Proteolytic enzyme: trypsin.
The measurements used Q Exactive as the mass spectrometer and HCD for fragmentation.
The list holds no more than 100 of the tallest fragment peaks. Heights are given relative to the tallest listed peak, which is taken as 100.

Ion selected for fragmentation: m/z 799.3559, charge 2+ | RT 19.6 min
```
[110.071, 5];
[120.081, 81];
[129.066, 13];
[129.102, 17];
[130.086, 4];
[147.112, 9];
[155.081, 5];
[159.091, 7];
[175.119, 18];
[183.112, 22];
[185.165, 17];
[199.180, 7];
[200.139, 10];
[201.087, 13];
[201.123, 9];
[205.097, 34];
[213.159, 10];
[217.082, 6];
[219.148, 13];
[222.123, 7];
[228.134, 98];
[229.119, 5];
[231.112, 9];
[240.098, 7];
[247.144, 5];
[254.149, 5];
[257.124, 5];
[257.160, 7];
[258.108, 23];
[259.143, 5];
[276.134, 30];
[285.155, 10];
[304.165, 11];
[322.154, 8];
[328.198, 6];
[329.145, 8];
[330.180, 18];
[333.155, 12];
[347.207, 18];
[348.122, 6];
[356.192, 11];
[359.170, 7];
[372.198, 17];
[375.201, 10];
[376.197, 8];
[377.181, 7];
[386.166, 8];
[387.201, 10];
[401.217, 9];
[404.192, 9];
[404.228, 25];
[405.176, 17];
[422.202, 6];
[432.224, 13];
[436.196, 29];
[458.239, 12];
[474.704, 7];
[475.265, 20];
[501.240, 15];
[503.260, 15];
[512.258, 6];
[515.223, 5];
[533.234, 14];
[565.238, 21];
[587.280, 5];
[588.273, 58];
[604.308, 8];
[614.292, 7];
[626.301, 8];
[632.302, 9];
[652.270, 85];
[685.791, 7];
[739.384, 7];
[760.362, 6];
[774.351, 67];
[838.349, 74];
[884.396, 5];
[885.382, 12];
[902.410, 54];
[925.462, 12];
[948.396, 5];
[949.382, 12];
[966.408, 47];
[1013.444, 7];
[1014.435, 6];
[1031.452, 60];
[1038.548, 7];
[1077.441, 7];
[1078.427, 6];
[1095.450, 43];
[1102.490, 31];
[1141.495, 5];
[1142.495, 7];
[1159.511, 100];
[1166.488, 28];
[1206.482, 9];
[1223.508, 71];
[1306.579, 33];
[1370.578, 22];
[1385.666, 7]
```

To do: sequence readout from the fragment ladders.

Precursor record: m/z 799.3559 | charge 2+ | neutral mass 1596.697 Da.

Take water plus a proton (19.018) as the start and read the y series from the C-terminus:
y1 175.119: +156.101 = R
y2 322.154: +147.035 = M(+15.99)
y3 436.196: +114.042 = N
y4 565.238: +129.042 = E
y5 652.270: +87.032 = S
y6 838.349: +186.079 = W
y7 966.408: +128.059 = Q
y8 1095.450: +129.042 = E
y9 1166.488: +71.038 = A
y10 1223.508: +57.020 = G
y11 1370.578: +147.070 = F
The whole peptide (MH+) lies 227.13 above the last y ion, matching a gap that may be A + R, or L/I + N, or Q + V (this step gives no order)

Take a proton (1.007) as the start and read the b series from the N-terminus:
b? 129.066: +128.059 = a gap that may be Q, or A + G (this step gives no order)
b? 228.134: +99.068 = V
b? 375.201: +147.067 = F
b? 432.224: +57.023 = G
b? 503.260: +71.036 = A
b? 632.302: +129.042 = E
b? 760.362: +128.060 = Q

The steps fix [128.059 Da]VFGAEQWSENM(+15.99)R, where a mass stands for residues that they leave open.

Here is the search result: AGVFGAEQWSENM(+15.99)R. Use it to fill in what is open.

AG accounts for the 128.059 gap (calc. 128.059).
Its calculated mass is 1596.699 Da, and the precursor gives 1596.697.

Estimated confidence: 0.99
What each peak is: 1159.511: y10-CH4SO, 228.134: b3, 652.270: y5, 120.081: imm(F), 838.349: y6, 1223.508: y10, 774.351: y6-CH4SO, 1031.452: y8-CH4SO, 588.273: y5-CH4SO, 902.410: y7-CH4SO, 966.408: y7, 1095.450: y8, 205.097: int. FG, 1306.579: y11-CH4SO, 1102.490: y9-CH4SO, 276.134: int. FGA, 436.196: y3, 1166.488: y9, 404.228: a5, 258.108: int. EQ, 1370.578: y11, 565.238: y4, 475.265: a6, 347.207: a4, 175.119: y1, 405.176: int. FGAE, 372.198: y3-CH4SO, 503.260: b6, 501.240: y4-CH4SO, 201.087: int. AE, 129.066: b2, 219.148: int. VF-CO, 432.224: b5, 949.382: y7-NH3, 304.165: int. GVF, 200.139: a3, 375.201: b4, 1206.482: y10-NH3, 632.302: b7, 329.145: int. AEQ, 322.154: y2, 604.308: a7, 386.166: int. GAEQ, 1077.441: y8-H2O, 685.791: y11^2+, 614.292: b7-H2O, 474.704: y7-H2O^2+, 240.098: int. EQ-H2O, 159.091: imm(W), 217.082: int. SE, 1078.427: y8-NH3, 760.362: b8, 948.396: y7-H2O, 247.144: int. VF, 515.223: int. AEQW